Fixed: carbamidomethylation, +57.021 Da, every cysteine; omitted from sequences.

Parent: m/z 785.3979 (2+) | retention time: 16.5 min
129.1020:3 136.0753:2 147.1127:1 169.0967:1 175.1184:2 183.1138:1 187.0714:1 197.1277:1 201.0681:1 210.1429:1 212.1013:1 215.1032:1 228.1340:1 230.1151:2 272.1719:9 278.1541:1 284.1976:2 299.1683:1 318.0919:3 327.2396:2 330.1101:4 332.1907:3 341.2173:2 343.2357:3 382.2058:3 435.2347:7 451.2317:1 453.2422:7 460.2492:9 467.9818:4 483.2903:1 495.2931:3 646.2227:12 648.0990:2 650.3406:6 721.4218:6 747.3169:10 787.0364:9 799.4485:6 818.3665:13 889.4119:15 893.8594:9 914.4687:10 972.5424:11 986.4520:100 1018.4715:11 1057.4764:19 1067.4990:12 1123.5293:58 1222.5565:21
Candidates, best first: {"LGLAGTAPAAGDDGAAGGK": "98%"}
PTMs: none
Formula: C65H108N20O25
Mass error: +1.1 ppm
Backbone bonds with an ion: 9 of 18
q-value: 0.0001
Protein match: ribonuclease Z (CHLRE_01g039900v5, A0A2K3E7B1)
Position in protein: 766-784
Species: Chlamydomonas reinhardtii
Order not fixed by the main ion series: L1-L3, A4-T6, G11-D13, G14-A15, A16-G18
Matched peaks:
  129.1020 y(1)-H2O
  147.1127 y(1)
  169.0967 int AP
  212.1013 int AGT-H2O
  230.1151 int AGT
  284.1976 b(3)
  299.1683 int GLAG
  332.1907 y(4)
  460.2492 y(6)
  495.2931 b(6)-H2O
  747.3169 y(9)
  818.3665 y(10)
  889.4119 y(11)
  986.4520 y(12)
  1057.4764 y(13)

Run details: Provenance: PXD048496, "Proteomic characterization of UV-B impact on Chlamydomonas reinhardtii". Species sampled: Chlamydomonas reinhardtii. Sample conditions: material: cells, membrane-enriched pellet; treatment: UV-B; time: 16 h; medium: High Salt Medium. Proteolytic enzyme: trypsin. MS used: Q Exactive HF.